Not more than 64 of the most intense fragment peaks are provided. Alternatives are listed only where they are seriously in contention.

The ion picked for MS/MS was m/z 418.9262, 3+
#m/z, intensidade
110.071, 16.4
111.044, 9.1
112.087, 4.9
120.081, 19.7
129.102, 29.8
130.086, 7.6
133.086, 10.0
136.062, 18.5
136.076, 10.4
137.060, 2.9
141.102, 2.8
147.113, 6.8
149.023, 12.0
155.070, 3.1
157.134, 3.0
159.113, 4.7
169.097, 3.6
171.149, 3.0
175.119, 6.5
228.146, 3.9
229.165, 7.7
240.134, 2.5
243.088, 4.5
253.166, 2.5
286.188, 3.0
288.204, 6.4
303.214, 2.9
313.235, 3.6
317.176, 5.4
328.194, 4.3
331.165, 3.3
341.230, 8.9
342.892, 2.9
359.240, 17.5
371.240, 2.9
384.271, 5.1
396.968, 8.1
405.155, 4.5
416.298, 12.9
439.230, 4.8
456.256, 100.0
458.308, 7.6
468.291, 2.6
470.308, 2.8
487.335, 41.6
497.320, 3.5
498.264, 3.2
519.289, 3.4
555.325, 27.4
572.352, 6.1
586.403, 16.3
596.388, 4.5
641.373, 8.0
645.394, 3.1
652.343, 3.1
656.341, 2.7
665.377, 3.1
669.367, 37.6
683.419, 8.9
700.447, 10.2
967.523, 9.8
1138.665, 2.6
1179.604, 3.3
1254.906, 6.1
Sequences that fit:
#1 RALDVNVALRK (99%)
Molecular formula: C54H99N19O15
Share of listed intensity explained: 57%
Bond coverage: 9 of 10
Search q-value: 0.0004
From protein: Retinol-binding protein 1 (RBP1, P09455)
Location: 22-32
Protein's organism: Homo sapiens
Measured neutral mass: 1253.757 Da
Residues the ladder does not order: R1-A2
Assignments: immonium R-17 at 112.087, y1-18 at 129.102, y1-17 at 130.086, y1 at 147.113, b2 at 228.146, y2-17 at 286.188, y2 at 303.214, a3 at 313.235, b3 at 341.230, y3 at 416.298, b4-17 at 439.230, b4 at 456.256, y4-17 at 470.308, y4 at 487.335, b5 at 555.325, y5 at 586.403, a6 at 641.373, b6-17 at 652.343, b6 at 669.367, y6-17 at 683.419, y6 at 700.447

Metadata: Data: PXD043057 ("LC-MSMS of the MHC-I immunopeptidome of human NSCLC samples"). Source organism: Homo sapiens. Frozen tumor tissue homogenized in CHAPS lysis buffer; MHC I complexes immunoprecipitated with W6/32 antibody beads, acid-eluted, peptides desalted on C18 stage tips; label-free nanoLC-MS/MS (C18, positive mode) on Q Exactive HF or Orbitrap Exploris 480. Experimental condition: material: lung tumor tissue; clinical group: non-small cell lung carcinoma; extract: MHC class I immunoprecipitation (W6/32), eluted peptides. Note that the peptides were measured with no protease digestion.